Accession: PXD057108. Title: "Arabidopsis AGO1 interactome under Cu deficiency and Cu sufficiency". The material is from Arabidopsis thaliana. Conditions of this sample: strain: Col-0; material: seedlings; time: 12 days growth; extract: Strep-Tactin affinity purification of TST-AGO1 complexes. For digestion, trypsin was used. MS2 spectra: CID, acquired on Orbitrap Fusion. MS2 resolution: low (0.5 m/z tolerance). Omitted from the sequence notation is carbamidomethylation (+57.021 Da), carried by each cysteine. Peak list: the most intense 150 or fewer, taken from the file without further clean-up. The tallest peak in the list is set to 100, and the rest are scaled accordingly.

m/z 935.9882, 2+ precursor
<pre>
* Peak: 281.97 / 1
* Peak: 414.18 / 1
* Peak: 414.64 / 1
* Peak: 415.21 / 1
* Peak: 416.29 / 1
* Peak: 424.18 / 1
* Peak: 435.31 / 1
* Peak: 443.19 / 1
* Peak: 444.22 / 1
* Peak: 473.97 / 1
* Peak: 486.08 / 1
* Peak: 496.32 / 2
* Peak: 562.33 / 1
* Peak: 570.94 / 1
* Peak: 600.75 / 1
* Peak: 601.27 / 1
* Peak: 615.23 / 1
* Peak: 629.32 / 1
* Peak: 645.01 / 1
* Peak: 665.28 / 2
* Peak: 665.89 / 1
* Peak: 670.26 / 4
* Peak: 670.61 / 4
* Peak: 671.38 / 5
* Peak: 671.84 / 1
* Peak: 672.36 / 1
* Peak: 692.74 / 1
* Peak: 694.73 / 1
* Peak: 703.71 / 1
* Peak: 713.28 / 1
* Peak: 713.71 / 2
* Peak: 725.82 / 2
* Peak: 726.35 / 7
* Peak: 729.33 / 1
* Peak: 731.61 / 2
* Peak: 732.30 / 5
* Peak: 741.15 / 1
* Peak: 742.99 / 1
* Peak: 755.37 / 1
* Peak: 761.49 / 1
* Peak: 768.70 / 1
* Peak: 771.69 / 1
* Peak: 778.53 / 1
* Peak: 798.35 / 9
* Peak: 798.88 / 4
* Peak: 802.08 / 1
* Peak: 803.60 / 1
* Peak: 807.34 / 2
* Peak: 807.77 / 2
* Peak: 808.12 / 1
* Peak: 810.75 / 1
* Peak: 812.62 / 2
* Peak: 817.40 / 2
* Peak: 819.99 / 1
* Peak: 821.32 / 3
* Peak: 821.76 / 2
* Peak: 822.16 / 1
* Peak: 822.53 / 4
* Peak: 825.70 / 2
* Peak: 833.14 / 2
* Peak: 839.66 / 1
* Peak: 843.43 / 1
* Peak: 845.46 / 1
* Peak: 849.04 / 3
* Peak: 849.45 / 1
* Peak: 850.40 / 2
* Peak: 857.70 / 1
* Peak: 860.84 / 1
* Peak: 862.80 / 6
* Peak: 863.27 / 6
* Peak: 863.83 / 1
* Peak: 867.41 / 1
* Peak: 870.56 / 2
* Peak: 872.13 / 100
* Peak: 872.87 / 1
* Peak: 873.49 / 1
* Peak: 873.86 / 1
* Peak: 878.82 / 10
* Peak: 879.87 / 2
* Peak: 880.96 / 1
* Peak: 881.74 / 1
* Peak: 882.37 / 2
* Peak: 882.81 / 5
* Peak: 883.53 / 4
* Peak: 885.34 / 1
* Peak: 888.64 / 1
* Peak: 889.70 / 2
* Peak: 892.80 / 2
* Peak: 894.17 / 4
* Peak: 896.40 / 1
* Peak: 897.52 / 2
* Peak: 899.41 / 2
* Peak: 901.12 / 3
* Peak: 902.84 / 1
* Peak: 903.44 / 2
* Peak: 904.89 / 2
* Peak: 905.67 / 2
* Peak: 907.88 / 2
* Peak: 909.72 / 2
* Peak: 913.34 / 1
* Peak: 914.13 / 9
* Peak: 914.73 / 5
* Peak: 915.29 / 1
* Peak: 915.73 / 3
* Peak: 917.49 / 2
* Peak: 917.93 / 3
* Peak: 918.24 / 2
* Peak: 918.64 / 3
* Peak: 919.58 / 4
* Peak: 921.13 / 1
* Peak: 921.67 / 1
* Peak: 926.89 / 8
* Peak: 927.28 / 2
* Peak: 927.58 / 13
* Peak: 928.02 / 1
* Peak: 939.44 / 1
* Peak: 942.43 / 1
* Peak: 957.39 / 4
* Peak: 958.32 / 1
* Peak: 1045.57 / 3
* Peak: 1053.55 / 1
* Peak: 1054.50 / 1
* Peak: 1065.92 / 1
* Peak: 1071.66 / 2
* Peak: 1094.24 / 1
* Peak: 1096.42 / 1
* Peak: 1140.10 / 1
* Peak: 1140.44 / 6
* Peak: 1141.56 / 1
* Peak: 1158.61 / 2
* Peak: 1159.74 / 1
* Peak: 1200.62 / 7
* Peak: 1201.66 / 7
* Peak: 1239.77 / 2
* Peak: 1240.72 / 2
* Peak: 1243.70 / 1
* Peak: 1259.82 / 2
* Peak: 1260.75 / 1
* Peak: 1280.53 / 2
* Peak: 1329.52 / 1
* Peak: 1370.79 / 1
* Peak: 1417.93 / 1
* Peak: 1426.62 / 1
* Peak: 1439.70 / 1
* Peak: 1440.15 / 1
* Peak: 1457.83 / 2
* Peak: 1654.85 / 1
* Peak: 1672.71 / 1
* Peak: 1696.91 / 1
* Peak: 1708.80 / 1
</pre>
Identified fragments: 798.35 (b14++) | 914.13 (b8) | 926.89 (precursor-H2O++) | 957.39 (y8) | 958.32 (y8 13C) | 1158.61 (y10) | 1159.74 (y10 13C) | 1457.83 (y13)
Candidate peptides:
#1 [Acetyl]-RTNPTTSNPEVSIREK - firm, 99%
Formula: C77H131N25O29
Matched intensity: 9%
Cleavages seen: 4 of 15
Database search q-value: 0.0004
Residues the ladder does not order: R1-N3, P4-T6, S7-N8, P9-R14, E15-K16